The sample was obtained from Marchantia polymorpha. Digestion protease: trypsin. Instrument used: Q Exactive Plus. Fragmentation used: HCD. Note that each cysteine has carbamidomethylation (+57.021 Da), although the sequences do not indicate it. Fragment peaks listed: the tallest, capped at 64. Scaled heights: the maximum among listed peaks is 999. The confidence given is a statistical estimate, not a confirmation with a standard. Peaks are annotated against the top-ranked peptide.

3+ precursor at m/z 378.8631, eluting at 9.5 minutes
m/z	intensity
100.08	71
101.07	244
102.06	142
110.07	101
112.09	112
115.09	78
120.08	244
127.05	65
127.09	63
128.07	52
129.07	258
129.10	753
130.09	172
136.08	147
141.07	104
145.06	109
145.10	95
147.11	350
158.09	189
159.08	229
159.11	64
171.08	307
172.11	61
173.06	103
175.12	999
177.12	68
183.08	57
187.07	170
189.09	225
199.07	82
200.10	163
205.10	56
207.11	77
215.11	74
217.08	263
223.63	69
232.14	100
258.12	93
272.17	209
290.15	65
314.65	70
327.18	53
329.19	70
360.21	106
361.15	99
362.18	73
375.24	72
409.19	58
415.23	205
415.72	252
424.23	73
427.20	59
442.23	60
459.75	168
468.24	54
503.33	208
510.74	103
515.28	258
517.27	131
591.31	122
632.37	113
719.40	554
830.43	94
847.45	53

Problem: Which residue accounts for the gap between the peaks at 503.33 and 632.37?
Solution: Observed difference: 129.04. Matching residue: glutamate (E). Residue mass: 129.04.

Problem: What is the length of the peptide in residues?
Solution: Residues: 10.

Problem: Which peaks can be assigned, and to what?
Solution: 129.10: y1-H2O, 719.40: y6, 147.11: y1, 217.08: b2, 415.72: y7-NH3++, 101.07: immonium Q, 189.09: a2, 503.33: y4, 415.23: y7-H2O++, 130.09: y1-NH3, 459.75: y8++, 102.06: immonium E, 517.27: y9++, 632.37: y5, 112.09: immonium R-NH3, 360.21: y6++, 830.43: y7-NH3, 199.07: b2-H2O, 424.23: y7++

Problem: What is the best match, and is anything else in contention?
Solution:
1. TDAQSESLRK 99%